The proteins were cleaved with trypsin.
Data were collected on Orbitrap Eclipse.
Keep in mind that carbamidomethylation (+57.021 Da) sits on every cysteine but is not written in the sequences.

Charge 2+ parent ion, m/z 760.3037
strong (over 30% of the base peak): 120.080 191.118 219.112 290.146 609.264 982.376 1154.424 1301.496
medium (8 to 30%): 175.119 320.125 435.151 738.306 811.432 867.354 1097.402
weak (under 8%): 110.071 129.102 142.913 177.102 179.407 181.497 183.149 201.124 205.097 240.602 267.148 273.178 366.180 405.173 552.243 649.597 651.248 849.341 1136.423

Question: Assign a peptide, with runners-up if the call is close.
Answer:
  AFFGDDEEGFDDR (0.99)

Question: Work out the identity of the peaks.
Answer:
175.12	y1
290.15	y2
405.17	y3
552.24	y4
609.26	y5
738.31	y6
867.35	y7
982.38	y8
1097.40	y9
1154.42	y10
1301.50	y11
651.25	y11²⁺
219.11	b2
366.18	b3
849.34	y7-H2O
1136.42	y10-H2O
191.12	a2
177.10	FG-CO internal
205.10	FG internal
320.13	FGD internal
435.15	FGDD internal
120.08	immonium F

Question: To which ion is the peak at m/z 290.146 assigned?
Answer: m/z 290.146 is y2: the last 2 residues (DR), charge 1+.

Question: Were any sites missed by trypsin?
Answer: No, none.

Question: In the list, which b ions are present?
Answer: b2 and b3.